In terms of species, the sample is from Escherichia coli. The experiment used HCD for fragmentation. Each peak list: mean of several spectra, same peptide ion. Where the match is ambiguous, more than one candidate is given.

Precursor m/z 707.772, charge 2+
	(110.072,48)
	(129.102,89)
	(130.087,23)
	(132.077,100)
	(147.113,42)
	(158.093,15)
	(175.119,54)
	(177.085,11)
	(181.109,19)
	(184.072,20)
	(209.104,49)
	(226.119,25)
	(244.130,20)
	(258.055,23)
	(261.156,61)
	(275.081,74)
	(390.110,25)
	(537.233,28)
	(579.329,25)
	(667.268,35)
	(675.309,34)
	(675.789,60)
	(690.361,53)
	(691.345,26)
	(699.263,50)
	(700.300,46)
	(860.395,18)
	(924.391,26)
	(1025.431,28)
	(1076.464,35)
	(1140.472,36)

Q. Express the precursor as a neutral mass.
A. With 1.00728 as the proton mass, (m/z − 1.00728) × 2 = 1413.529 Da.

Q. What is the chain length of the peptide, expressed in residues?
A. 11 residues.

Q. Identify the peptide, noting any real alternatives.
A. NC[Carbamidomethyl]DTSHYM[Oxidation]ENK - 0.99

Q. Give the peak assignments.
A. y1 147.113; y2 261.156; y4 537.233; y5 700.300; y7 924.391; y8 1025.431; y9 1140.472; b2 275.081; b3 390.110; y1-H2O 129.102; y1-NH3 130.087; y2-NH3 244.130; y7-CH4SO 860.395; y9-CH4SO 1076.464; b2-NH3 258.055; prec-NH3++ 699.263; immonium H 110.072

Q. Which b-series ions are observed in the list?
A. b2 and b3.

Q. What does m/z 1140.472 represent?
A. m/z 1140.472: y9, the last 9 residues (DTSHYMENK), charge 1+.

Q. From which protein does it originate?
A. D-amino acid dehydrogenase (dadA, P0A6J5), residues 95 to 105.